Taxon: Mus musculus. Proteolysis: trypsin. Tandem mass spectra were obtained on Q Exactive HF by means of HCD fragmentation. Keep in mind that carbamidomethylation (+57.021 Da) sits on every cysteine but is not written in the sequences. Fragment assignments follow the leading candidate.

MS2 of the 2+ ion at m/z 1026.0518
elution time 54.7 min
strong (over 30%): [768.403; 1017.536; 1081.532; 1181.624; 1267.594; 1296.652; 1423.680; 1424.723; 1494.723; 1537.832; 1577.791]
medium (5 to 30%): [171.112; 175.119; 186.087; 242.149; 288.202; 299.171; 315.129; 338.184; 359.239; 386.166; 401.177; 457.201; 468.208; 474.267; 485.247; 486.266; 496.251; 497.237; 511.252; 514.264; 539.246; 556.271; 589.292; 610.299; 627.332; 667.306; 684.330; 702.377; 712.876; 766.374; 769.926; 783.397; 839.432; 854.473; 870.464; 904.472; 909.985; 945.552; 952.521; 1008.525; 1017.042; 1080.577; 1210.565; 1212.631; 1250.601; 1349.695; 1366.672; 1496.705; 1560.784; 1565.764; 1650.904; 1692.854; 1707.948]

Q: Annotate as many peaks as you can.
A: 175.119 (y1), 186.087 (internal QG), 288.202 (y2), 299.171 (internal QGI), 359.239 (y3), 401.177 (b4), 474.267 (y4), 486.266 (b9 2+), 496.251 (b5-H2O), 497.237 (b5-NH3), 514.264 (b5), 589.292 (y5), 702.377 (y6), 712.876 (y12 2+), 839.432 (y7), 854.473 (y15 2+), 870.464 (b8), 909.985 (y16-NH3 2+), 952.521 (y8), 1017.042 (prec-H2O 2+), 1017.536 (prec-NH3 2+), 1080.577 (y9), 1181.624 (y10), 1296.652 (y11), 1537.832 (y13), 1560.784 (b14-NH3), 1650.904 (y14), 1692.854 (b15), 1707.948 (y15)

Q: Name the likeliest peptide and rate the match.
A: NTQGILKDTQLHLDDALR
Certainty: 0.99
Probable co-eluting peptide: VAAENAAGVGEPSEPSVFYR, charge 2, m/z 1025.50; its peaks: 171.112 (b2), 242.149 (b3), 338.184 (y2), 485.247 (y3), 556.271 (b6), 684.330 (b8), 768.403 (y6), 783.397 (b9), 1081.532 (y9), 1210.565 (y10), 1267.594 (y11), 1423.680 (y13), 1494.723 (y14), 1565.764 (y15)